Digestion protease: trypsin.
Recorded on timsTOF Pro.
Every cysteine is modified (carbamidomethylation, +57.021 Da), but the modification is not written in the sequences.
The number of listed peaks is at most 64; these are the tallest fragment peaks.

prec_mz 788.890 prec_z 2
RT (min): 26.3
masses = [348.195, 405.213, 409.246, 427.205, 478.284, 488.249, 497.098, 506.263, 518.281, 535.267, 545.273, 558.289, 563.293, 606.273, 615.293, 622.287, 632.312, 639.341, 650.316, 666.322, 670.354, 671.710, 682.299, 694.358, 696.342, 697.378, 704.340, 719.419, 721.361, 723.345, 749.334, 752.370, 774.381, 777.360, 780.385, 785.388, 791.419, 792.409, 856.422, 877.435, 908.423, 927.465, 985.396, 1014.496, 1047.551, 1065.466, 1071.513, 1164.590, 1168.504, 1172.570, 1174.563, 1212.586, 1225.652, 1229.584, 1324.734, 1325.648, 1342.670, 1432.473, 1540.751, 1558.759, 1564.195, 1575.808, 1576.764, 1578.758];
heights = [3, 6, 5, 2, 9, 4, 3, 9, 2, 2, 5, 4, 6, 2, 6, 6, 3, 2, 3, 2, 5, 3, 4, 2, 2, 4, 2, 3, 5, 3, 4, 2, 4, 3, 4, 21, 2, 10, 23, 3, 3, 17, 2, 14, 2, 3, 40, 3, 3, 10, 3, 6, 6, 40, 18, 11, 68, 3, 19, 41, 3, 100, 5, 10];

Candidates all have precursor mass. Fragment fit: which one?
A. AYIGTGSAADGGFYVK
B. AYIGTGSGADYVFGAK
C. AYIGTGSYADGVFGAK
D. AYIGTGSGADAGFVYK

A

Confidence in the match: 0.99
Fragment assignments:
ion	m/z
b3	348.195
b4	405.213
y3	409.246
b5-H2O	488.249
b5	506.263
b6-H2O	545.273
b6	563.293
y13++	615.293
b7-H2O	632.312
b7	650.316
y6	670.354
b8	721.361
b9-H2O	774.381
prec-NH3++	780.385
y7	785.388
y8	856.422
y9	927.465
y10	1014.496
y11	1071.513
y12	1172.570
y13	1229.584
y14-NH3	1325.648
y14	1342.670
prec	1576.764